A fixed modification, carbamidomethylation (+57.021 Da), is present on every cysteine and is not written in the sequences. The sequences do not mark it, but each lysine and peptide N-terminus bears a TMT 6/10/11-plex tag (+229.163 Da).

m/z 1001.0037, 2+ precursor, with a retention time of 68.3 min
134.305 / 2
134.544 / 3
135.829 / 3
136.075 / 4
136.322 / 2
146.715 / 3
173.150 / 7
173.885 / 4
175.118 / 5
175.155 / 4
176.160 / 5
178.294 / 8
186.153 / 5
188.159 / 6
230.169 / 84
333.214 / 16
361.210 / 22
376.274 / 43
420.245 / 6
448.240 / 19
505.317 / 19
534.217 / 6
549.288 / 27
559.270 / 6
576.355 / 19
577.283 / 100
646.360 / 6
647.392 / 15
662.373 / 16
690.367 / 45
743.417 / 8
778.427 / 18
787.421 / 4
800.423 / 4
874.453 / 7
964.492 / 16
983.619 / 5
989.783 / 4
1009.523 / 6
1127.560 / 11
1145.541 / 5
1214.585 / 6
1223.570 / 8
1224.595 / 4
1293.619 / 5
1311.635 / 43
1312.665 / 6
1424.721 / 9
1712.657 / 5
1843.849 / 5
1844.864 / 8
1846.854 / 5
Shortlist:
#1 MSELPSYGEMAAEK | secure
Mods: only the fixed ones
Calculated mass: 2000.0000 Da
Precursor error: -3.6 ppm
Share of listed intensity explained: 82%
Observed mass: 1999.993 Da
Stretches of unproven order: G8-E9
What each peak is:
y1: 376.274
y2: 505.317
y3: 576.355
y4: 647.392
y5: 778.427
y7: 964.492
y8: 1127.560
y9: 1214.585
y10: 1311.635
y11: 1424.721
b1: 361.210
b2: 448.240
b3: 577.283
b4: 690.367
b5: 787.421
b6: 874.453
b9: 1223.570
y10-H2O: 1293.619
b3-H2O: 559.270
a1: 333.214
a2: 420.245
a3: 549.288
a4: 662.373
PSYGE internal: 534.217
imm(Y): 136.075
cleaved tag: 230.169

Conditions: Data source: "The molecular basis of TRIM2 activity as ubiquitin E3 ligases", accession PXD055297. The study covers Homo sapiens and Mus musculus. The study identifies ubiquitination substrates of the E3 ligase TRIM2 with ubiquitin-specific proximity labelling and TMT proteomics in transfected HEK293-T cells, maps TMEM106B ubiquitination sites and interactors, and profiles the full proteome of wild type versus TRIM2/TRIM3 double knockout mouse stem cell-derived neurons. Recorded for this sample: method: TMT isobaric labelling, high pH reversed-phase fractionation, nanoLC-MS/MS DDA; fraction: fraction 11. Enzyme used for proteolysis: trypsin. The fragments were produced by HCD.